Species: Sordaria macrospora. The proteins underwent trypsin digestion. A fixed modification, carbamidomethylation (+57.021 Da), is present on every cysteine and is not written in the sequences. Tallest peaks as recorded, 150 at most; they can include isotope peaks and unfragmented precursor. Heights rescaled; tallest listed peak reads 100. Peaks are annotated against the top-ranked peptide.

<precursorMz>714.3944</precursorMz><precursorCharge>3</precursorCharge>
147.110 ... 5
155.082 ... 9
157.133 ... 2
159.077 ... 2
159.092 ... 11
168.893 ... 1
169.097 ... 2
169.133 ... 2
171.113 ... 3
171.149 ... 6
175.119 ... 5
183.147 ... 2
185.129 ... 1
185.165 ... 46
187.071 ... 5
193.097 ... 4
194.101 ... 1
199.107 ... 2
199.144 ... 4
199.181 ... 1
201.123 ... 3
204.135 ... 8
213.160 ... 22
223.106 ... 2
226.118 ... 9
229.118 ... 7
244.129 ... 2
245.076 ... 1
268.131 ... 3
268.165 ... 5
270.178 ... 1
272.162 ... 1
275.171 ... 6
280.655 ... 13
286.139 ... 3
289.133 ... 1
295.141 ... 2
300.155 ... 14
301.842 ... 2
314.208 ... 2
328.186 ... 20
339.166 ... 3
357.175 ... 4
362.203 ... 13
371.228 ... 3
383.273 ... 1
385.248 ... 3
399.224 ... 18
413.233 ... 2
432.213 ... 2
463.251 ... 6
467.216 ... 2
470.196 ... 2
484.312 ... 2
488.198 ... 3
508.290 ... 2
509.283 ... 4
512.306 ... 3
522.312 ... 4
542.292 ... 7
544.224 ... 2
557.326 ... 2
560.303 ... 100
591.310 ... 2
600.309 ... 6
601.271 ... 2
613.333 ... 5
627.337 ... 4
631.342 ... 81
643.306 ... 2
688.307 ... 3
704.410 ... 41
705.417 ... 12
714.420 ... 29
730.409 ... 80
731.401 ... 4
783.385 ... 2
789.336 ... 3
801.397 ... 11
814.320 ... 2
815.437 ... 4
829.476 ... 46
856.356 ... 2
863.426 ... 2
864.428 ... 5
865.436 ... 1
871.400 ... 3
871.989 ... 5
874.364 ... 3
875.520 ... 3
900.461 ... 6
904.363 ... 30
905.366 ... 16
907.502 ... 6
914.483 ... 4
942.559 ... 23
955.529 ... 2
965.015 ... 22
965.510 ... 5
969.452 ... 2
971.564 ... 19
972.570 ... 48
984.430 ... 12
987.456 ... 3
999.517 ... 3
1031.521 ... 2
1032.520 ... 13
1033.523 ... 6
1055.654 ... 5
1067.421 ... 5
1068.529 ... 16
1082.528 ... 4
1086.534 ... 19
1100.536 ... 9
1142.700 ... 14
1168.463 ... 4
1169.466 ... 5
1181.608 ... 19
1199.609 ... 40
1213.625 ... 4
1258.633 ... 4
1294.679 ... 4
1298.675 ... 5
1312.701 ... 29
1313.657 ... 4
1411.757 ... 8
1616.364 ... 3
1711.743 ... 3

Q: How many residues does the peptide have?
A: Length: 21 residues.

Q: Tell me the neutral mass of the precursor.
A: 2140.161 Da = 3 × (m/z − 1.00728).

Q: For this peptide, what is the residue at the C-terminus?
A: Lysine, i.e. K.

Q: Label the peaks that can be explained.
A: y_1 = 147.110 | y_2 = 204.135 | y_3 = 275.171 | y_4 = 362.203 | y_5 = 463.251 | y_6 = 560.303 | y_6 2+ = 280.655 | y_7 = 631.342 | y_8 = 730.409 | y_9 = 829.476 | y_10 = 942.559 | y_11 = 1055.654 | y_16 2+ = 815.437 | y_17 2+ = 871.989 | y_18 2+ = 907.502 | y_19 2+ = 965.015 | b_2 = 213.160 | b_3 = 328.186 | b_4 = 399.224 | b_5 = 512.306 | b_6 = 627.337 | b_8 = 871.400 | b_10 = 1086.534 | b_11 = 1199.609 | b_11 2+ = 600.309 | b_12 = 1312.701 | b_13 = 1411.757 | y_6-H2O = 542.292 | y_7-H2O = 613.333 | b_10-H2O = 1068.529 | b_11-H2O = 1181.608 | b_11-H2O 2+ = 591.310 | b_12-H2O = 1294.679 | a_2 = 185.165 | a_4 = 371.228 | a_5 = 484.312 | int. AI-CO = 157.133 | int. SA = 159.077 | int. AP = 169.097 | int. VA = 171.113 | int. VV-CO = 171.149 | int. AI = 185.129 | int. DA = 187.071 | int. PT = 199.107 | int. VV = 199.144 | int. SL = 201.123 | int. LD = 229.118 | int. DK = 244.129 | int. DE = 245.076 | int. PTS-H2O = 268.131 | int. VAP = 268.165 | int. PTS = 286.139 | int. LDA = 300.155 | int. SLL = 314.208 | int. APTS = 357.175 | int. DEDK = 488.198 | y_19 2+ iso1 = 965.510

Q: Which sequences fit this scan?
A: VLDAIDEDKSLLVVAPTSAGK
Match probability: 99%

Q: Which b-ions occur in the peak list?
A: b2, b3, b4, b5, b6, b8, b10, b11, b12 and b13.

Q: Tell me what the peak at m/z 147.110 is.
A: Peak at m/z 147.110, assigned y_1: the last residue (K), charge 1+.

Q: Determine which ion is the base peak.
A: m/z 560.303 is identified as y_6, representing the last 6 residues (PTSAGK), charge 1+.

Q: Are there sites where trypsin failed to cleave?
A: The missed-cleavage count is 1, with no cut after K9.